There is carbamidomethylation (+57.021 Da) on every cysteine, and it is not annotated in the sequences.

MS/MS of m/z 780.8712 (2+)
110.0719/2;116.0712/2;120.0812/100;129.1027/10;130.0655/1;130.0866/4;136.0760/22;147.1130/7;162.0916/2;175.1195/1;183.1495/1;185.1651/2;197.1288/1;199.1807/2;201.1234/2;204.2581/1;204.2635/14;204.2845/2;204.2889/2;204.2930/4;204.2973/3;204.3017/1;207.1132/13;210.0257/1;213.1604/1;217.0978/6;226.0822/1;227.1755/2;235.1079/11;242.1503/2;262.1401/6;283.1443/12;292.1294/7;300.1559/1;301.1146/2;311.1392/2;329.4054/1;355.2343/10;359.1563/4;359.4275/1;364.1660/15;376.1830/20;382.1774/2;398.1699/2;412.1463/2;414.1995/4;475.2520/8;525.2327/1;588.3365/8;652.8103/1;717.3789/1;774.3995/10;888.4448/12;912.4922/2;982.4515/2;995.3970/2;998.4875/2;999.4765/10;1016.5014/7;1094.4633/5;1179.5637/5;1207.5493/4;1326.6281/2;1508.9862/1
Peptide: FSFYQNGELVNDK
ID confidence: 99%
Alternatives: n/a
Modified residues: none
Elemental formula: C71H101N17O23
Calculated mass: 1559.7256 Da
Precursor error: +1.4 ppm
Explained intensity: 79%
Neutral mass: 1559.728 Da
Termini: one end was not made by the enzyme
Residues the ladder does not order: F1-S2
Interpreted peaks:
  120.08 immonium F
  129.10 y1-H2O
  130.09 y1-NH3
  136.08 immonium Y
  147.11 y1
  185.17 internal LV-CO
  207.11 a2
  213.16 internal LV
  217.10 b2-H2O
  235.11 b2
  262.14 y2
  283.14 internal FY-CO
  292.13 internal YQ
  300.16 internal GEL
  301.11 internal NGE
  311.14 internal FY
  359.16 y3-NH3
  364.17 b3-H2O
  376.18 y3
  382.18 b3
  398.17 internal SFY
  414.20 internal NGEL
  475.25 y4
  588.34 y5
  717.38 y6
  774.40 y7
  888.44 y8
  998.49 y9-H2O
  999.48 y9-NH3
  1016.50 y9
  1179.56 y10
  1326.63 y11

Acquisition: Digestion enzyme: trypsin. Acquired on Q Exactive.